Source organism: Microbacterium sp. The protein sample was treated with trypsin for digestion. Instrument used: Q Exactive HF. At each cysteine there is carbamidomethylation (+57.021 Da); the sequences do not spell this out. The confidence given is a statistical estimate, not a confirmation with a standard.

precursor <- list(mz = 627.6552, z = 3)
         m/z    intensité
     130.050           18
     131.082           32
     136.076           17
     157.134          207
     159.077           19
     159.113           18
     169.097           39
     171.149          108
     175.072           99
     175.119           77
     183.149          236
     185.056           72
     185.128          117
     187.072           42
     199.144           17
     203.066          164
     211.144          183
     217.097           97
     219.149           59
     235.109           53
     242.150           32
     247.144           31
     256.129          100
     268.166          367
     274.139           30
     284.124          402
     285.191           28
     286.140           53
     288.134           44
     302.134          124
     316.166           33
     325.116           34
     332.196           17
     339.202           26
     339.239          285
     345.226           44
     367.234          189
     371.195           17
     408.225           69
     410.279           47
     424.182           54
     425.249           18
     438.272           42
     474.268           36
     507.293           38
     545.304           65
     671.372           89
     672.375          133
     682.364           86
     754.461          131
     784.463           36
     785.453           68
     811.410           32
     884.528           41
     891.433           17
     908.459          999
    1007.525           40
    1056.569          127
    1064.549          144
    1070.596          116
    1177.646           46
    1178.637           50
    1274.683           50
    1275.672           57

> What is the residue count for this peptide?
Residues: 18.

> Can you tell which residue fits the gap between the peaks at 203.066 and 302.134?
Subtraction gives 99.068, which matches the residue mass of valine (V) (99.068).

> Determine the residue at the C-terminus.
Arginine, symbol R.

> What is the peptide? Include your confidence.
{"DSVFSAPLGVPEHAEVAR": "confident"}

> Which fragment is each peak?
[(175.119, "y1"), (345.226, "y3"), (474.268, "y4"), (545.304, "y5"), (682.364, "y6"), (811.410, "y7"), (908.459, "y8"), (1007.525, "y9"), (1064.549, "y10"), (1274.683, "y12"), (203.066, "b2"), (302.134, "b3"), (891.433, "y8-NH3"), (185.056, "b2-H2O"), (284.124, "b3-H2O"), (175.072, "a2"), (274.139, "a3"), (131.082, "internal SA-CO"), (159.077, "internal SA"), (169.097, "internal AP"), (183.149, "internal PL-CO"), (211.144, "internal PL"), (217.097, "internal FS-H2O"), (219.149, "internal VF-CO"), (235.109, "internal FS"), (247.144, "internal VF"), (256.129, "internal SAP"), (268.166, "internal PLG"), (339.202, "internal APLG"), (367.234, "internal PLGV")]
Probably co-isolated: AIGEVLPELQGK, charge 2, m/z 627.36; its peaks: b2 185.128, b3 242.150, y3 332.196, b4 371.195, y6 671.372